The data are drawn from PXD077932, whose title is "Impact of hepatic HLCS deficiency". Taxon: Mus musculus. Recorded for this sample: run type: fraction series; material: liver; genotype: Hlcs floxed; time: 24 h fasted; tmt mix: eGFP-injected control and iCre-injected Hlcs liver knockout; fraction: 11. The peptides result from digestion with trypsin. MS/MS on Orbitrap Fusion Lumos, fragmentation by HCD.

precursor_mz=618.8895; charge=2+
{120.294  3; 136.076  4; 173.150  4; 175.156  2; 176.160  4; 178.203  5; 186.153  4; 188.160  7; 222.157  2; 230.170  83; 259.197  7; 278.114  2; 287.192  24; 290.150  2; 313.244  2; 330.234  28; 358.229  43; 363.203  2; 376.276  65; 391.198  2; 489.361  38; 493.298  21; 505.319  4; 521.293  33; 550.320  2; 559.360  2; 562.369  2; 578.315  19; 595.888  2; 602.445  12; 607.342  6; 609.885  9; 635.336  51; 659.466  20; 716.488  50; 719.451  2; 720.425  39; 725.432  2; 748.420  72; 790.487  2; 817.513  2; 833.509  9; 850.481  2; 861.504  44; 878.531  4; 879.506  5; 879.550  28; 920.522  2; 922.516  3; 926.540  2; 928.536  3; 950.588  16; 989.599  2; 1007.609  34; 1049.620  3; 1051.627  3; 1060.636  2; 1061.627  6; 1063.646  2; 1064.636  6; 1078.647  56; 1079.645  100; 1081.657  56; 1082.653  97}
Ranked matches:
1. [+229.1629]-GAYGGLLK[+229.1629], probability 99%
Modifications: a TMT 6/10/11-plex tag on the N-terminus and a TMT 6/10/11-plex tag on K8
Precursor mass error: +0.1 ppm
Explained intensity: 62%
Protein match: 3-ketoacyl-CoA thiolase, mitochondrial (Acaa2, Q8BWT1)
Residues: 18-25
Species: Mus musculus
Residues the ladder does not order: none
Fragment matches:
376.276 → y1
489.361 → y2
602.445 → y3
659.466 → y4
330.234 → y4²⁺
716.488 → y5
879.550 → y6
950.588 → y7
287.192 → b1
358.229 → b2
521.293 → b3
578.315 → b4
635.336 → b5
748.420 → b6
861.504 → b7
259.197 → a1
493.298 → a3
550.320 → a4
607.342 → a5
720.425 → a6
833.509 → a7
609.885 → precursor-H2O²⁺
278.114 → internal YGG
391.198 → internal YGGL
136.076 → Y immonium
230.170 → whole tag